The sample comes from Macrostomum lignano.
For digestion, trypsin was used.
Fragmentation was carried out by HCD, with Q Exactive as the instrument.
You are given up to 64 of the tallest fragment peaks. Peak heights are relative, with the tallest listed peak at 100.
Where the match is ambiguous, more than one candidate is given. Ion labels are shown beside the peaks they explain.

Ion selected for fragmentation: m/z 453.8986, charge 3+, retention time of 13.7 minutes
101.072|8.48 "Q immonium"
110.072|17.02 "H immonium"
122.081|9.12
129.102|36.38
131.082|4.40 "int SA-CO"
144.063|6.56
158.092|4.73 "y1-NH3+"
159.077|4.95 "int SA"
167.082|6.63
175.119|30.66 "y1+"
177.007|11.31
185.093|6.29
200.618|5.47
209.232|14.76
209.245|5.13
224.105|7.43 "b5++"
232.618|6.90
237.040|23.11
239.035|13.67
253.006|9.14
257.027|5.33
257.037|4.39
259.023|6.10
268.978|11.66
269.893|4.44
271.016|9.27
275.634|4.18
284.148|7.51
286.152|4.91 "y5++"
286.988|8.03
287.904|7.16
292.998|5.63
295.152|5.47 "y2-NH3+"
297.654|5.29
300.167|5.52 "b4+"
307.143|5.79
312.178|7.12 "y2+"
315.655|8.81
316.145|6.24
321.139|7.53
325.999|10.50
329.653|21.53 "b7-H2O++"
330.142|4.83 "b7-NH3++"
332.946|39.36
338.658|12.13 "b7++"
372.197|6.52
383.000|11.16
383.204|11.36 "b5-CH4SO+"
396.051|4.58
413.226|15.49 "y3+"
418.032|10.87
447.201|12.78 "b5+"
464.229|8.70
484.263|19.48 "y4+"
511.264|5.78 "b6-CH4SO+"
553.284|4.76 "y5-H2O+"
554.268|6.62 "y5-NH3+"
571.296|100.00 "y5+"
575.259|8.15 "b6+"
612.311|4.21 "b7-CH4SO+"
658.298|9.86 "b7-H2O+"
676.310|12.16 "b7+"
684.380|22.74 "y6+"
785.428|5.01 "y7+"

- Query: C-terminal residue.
  R = arginine.

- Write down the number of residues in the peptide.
  Its length is 13 residues.

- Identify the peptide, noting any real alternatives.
  KGGGM[Oxidation]QTISATHR - 99%